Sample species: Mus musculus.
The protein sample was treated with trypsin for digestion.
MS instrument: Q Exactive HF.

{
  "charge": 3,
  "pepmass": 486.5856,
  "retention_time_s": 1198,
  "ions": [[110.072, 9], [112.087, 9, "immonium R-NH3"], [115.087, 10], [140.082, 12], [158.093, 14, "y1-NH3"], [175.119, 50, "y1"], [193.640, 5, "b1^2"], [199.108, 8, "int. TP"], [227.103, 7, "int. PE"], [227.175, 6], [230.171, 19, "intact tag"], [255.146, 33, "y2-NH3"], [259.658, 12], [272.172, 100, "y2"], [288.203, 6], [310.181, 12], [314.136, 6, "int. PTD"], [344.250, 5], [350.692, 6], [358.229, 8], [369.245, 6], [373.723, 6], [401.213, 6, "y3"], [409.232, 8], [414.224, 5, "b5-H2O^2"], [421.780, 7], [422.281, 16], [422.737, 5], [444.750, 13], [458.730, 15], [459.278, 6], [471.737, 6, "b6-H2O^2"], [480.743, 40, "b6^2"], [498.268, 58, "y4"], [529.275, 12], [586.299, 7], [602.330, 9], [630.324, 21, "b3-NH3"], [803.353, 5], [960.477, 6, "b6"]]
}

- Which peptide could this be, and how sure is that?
  [TMT6plex]-RC[Carbamidomethyl]TPTDPEPR, probability 0.99

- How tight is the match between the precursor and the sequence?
  Taking 486.5838 as the calculated m/z, the error equals +3.7 ppm.